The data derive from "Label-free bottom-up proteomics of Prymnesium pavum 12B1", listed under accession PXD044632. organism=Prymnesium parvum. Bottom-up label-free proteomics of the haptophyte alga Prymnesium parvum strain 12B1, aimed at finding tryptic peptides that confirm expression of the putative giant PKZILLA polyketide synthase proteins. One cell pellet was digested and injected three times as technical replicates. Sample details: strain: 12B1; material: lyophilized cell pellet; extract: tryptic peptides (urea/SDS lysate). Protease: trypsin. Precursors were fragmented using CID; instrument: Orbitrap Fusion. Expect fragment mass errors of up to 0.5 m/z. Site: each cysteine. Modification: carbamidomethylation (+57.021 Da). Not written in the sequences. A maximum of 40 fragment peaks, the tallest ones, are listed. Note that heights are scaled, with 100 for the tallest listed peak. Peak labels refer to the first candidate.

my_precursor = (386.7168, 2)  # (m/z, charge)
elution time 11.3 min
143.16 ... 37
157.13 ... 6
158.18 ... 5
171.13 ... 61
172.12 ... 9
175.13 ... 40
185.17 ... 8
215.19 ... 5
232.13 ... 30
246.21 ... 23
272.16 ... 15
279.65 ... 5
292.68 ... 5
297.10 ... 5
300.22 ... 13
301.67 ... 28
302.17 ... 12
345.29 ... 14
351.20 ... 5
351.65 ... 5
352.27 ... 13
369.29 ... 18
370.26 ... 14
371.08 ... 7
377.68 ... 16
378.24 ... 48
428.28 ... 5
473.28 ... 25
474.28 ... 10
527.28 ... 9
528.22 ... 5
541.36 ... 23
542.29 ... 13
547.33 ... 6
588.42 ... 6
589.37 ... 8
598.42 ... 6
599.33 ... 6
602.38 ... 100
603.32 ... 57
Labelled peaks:
175.13: y_1
246.21: y_2
345.29: y_3
473.28: y_4
602.38: y_5
301.67: y_5++
351.20: y_6++
171.13: b_2
300.22: b_3
428.28: b_4
527.28: b_5
598.42: b_6
157.13: y_1-H2O
143.16: a_2
272.16: a_3
377.68: p-H2O++
474.28: y_4 iso1
Sequence: AVEQVAR (confidence 98%)
Molecular formula: C32H57N11O11
Calculated monoisotopic mass: 771.4239 Da
Error: -6.3 ppm
Precursor neutral mass: 771.419 Da
Residues whose order the peaks leave open: none